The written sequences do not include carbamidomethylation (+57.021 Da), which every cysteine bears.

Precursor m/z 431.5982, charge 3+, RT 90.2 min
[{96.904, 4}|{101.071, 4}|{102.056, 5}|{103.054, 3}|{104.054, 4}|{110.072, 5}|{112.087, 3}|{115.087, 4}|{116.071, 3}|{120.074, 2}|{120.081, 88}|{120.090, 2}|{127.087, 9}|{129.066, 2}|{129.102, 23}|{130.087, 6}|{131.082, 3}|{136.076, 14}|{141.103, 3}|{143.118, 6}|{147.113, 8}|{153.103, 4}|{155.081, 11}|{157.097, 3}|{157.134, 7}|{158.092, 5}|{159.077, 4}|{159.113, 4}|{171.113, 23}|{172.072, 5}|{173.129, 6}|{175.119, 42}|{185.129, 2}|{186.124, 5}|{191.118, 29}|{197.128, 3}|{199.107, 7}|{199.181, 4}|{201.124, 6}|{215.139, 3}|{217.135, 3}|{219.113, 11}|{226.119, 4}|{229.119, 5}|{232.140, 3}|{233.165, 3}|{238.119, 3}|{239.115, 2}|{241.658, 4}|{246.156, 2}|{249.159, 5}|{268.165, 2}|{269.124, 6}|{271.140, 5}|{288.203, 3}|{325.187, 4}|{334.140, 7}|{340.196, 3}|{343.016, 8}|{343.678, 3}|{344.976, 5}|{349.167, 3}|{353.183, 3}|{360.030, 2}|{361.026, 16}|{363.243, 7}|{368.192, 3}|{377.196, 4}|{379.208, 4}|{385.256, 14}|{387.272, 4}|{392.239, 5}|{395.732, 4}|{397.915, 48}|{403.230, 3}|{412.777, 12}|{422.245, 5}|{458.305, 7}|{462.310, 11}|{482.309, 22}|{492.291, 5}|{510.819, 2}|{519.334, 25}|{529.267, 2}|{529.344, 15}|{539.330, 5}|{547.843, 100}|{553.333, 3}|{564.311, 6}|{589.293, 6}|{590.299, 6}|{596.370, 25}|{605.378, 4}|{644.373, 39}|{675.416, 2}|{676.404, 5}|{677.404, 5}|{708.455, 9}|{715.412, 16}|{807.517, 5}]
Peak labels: y1 +R at 175.12, y2 +L at 288.20, y3 +P at 385.26, y6²⁺ +ALR at 363.24, y7²⁺ +V at 412.78, y8²⁺ +V at 462.31, y9²⁺ +N at 519.33, y10²⁺ +G at 547.84, y11²⁺ +P at 596.37, y11³⁺ at 397.92, b2 +TP at 199.11, y1-NH3 at 158.09, y6-NH3 at 708.46, y7-NH3 at 807.52, y9-NH3²⁺ at 510.82, y10-NH3²⁺ at 539.33, b3-H2O at 238.12, a2 at 171.11, int. PGN at 269.12, int. GNV at 271.14, int. PGNV at 368.19, Imm-R-NH3 at 112.09
Peptide call: TPGNVVALRPLR (0.99)
Modified residues: none
Matched intensity: 39%
Cleavages seen: 9 of 11
Observed mass: 1291.773 Da
Residues the ladder does not order: A7-R9

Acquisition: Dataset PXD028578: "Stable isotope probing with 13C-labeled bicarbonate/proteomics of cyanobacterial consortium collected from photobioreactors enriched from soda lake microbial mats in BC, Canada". Recorded for this sample: organism: cyanobacterial consortium (Candidatus Phormidium alkaliphilum with heterotrophic bacteria); material: cell pellet; treatment: 13C-bicarbonate (2% 13C); setting: stirred photobioreactor, 16:8 h light:dark. Peptides were produced with trypsin as the protease. The fragmentation method was HCD, and the measurements were made on Q Exactive.